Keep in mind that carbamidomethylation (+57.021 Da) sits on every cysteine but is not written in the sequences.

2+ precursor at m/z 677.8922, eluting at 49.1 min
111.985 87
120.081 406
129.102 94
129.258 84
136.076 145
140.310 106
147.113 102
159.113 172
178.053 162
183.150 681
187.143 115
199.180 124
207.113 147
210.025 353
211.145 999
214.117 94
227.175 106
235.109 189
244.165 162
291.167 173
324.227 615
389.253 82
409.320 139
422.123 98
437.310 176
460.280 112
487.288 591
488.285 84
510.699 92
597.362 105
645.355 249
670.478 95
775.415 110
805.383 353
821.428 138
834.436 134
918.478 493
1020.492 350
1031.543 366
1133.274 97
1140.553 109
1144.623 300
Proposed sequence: PLIIICGTPVSGK [secure, 99%]
Formula: C61H107N15O17S | Theoretical neutral mass: 1353.7690 Da | Bond coverage: 8 of 12 | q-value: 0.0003
What each peak is: 129.102 [y1-H2O]; 147.113 [y1]; 183.150 [a2]; 199.180 [internal LI-CO]; 211.145 [b2]; 227.175 [internal LI]; 291.167 [y3]; 324.227 [b3]; 409.320 [a4]; 437.310 [b4]; 487.288 [y5]; 645.355 [y7]; 805.383 [y8]; 918.478 [y9]; 1031.543 [y10]; 1144.623 [y11]

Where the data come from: Digestion enzyme: trypsin. Precursors were fragmented using HCD; instrument: Q Exactive.